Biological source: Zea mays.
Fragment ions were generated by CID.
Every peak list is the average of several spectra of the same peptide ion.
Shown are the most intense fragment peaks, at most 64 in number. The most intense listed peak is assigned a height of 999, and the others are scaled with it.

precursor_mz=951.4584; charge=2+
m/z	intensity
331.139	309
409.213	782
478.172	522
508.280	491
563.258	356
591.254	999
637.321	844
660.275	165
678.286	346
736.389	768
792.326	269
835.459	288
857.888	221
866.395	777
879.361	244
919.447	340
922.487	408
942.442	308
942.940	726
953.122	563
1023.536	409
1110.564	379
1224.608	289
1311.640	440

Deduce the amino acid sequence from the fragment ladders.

Precursor: m/z 951.4584; charge: 2+; neutral mass: 1900.902 Da.

y-ion series, C-terminus onward, starting at 19.018 (water plus a proton):
y? 409.213: +390.195 = an open gap
y? 508.280: +99.067 = V
y? 637.321: +129.041 = E
y? 736.389: +99.068 = V
y? 835.459: +99.070 = V
y? 922.487: +87.028 = S
y? 1023.536: +101.049 = T
y? 1110.564: +87.028 = S
y? 1224.608: +114.044 = N
y? 1311.640: +87.032 = S
Spacing between the final y ion and MH+: 590.27 = an open gap

b series, N-terminal residue first, counted from a proton (1.007):
b? 331.139: +330.132 = an open gap
b? 478.172: +147.033 = M(+15.99)
b? 591.254: +113.082 = L/I
b? 678.286: +87.032 = S
b? 792.326: +114.040 = N
b? 879.361: +87.035 = S

Reading, N- to C-terminus: [gap 330.132]M[Oxidation]LSNSTSVVEV[gap 390.195] (unresolved stretches are given as masses). L = Leu or Ile.

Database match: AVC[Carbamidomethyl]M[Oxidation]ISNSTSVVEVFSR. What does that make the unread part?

330.132 Da is AVC[Carbamidomethyl], whose residues add up to 330.136.
390.195 Da is FSR, whose residues add up to 390.202.
The peptide's calculated mass is 1900.902 Da.

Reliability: 99%
Fragment matches:
b5: 591.254
y5: 637.321
y3: 409.213
y15^2: 866.395
y6: 736.389
p-17^2: 942.940
b4: 478.172
y4: 508.280
y12: 1311.640
y9: 1023.536
y8: 922.487
y10: 1110.564
a5: 563.258
b6: 678.286
p-64^2: 919.447
b3: 331.139
p-18^2: 942.442
y11: 1224.608
y7: 835.459
b7: 792.326
b8: 879.361
y15-17^2: 857.888
b6-18: 660.275